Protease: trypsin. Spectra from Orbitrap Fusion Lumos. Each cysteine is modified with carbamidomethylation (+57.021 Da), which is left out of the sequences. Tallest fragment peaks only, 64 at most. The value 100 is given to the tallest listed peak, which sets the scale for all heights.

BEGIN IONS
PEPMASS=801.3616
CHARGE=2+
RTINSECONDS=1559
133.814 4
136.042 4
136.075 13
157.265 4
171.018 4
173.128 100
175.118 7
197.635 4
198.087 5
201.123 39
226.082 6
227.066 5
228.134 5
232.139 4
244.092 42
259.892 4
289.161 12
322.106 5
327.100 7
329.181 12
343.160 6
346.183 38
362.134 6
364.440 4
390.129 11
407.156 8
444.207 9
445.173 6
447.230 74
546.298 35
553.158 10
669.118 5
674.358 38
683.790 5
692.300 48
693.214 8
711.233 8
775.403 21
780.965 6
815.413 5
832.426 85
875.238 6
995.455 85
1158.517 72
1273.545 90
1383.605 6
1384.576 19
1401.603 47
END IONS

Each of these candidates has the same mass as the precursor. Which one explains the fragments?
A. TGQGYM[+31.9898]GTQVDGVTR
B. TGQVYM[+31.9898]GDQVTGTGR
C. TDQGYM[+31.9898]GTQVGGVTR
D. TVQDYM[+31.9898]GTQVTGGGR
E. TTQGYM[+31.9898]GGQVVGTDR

Answer: D
Series b and y, matched ions: 1 for A, 2 for B, 1 for C, 16 for D and 1 for E.

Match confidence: fairly high, 90%
Fragment matches:
  136.08 immonium Y
  173.13 a2
  175.12 y1
  201.12 b2
  228.13 internal VQ
  232.14 y2
  244.09 internal QD
  289.16 y3
  322.11 internal M[+31.9898]GT
  327.10 internal YM[+31.9898]
  329.18 b3
  343.16 internal VQD
  346.18 y4
  407.16 internal QDY
  444.21 b4
  447.23 y5
  546.30 y6
  674.36 y7
  692.30 y13-H2O++
  775.40 y8
  832.43 y9
  995.46 y10
  1158.52 y11
  1273.55 y12
  1383.61 y13-H2O
  1384.58 y13-NH3
  1401.60 y13